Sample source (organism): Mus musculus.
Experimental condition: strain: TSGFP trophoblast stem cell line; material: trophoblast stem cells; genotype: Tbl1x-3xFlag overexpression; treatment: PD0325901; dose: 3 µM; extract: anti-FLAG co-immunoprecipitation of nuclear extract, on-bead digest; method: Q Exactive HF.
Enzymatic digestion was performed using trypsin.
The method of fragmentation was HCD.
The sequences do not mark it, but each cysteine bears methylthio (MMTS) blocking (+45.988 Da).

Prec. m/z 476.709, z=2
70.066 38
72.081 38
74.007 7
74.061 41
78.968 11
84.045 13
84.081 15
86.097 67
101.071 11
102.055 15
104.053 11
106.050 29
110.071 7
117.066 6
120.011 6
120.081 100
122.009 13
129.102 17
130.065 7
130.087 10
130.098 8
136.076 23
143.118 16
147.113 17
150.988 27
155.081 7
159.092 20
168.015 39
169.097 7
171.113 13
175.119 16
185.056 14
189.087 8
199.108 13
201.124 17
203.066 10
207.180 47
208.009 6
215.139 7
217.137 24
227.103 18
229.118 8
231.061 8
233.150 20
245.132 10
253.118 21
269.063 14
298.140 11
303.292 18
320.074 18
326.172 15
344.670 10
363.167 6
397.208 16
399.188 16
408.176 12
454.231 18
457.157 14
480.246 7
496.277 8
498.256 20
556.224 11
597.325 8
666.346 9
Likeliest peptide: TPAEVVSTC
Posterior probability: 0.90
Theoretical neutral mass: 951.4042 Da; Explained intensity: 29%; Backbone bonds with an ion: 6 of 8; Organism: Mus musculus; Precursor neutral mass: 951.403 Da; Order not shown by the fragments: T1-P2, A3-E4
Ions assigned: 70.07 P immonium, 72.08 V immonium, 74.06 a1, 84.05 E-H2O immonium, 102.06 E immonium, 168.02 y1, 171.11 a2, 199.11 b2, 269.06 y2, 298.14 internal-PAE, 397.21 internal-PAEV, 399.19 b4, 480.25 b5-H2O, 496.28 internal-PAEVV, 498.26 b5, 597.33 b6, 666.35 b7-H2O